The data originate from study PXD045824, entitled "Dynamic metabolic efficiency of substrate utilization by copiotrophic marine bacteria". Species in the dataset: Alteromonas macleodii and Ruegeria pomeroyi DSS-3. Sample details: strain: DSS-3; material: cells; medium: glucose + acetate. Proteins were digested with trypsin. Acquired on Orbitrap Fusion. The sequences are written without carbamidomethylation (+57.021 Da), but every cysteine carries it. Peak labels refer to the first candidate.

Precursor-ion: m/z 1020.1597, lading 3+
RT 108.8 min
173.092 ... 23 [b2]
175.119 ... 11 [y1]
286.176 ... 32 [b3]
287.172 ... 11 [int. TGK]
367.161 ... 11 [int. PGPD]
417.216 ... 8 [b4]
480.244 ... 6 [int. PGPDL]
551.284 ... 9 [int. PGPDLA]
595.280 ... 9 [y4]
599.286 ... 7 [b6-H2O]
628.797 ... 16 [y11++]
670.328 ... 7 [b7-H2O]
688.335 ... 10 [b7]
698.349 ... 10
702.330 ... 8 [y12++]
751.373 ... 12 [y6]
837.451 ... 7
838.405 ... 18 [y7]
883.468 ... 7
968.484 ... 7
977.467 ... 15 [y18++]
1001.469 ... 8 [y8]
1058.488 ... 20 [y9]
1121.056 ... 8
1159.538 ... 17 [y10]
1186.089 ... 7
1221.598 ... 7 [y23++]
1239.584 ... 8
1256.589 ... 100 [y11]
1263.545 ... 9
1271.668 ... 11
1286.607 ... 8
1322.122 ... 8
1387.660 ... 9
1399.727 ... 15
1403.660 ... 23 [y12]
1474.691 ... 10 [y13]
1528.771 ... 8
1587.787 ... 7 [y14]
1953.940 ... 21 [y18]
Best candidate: TALMAEAMTGKPGPDLAFPTGYSGVYQER
Confidence: 99%
Mods: none
Error: -0.1 ppm
Bonds covered: 17 of 28
From protein: Nitroreductase family protein (SPO2991, Q5LP59)
Location: 63-91
Precursor neutral mass: 3057.457 Da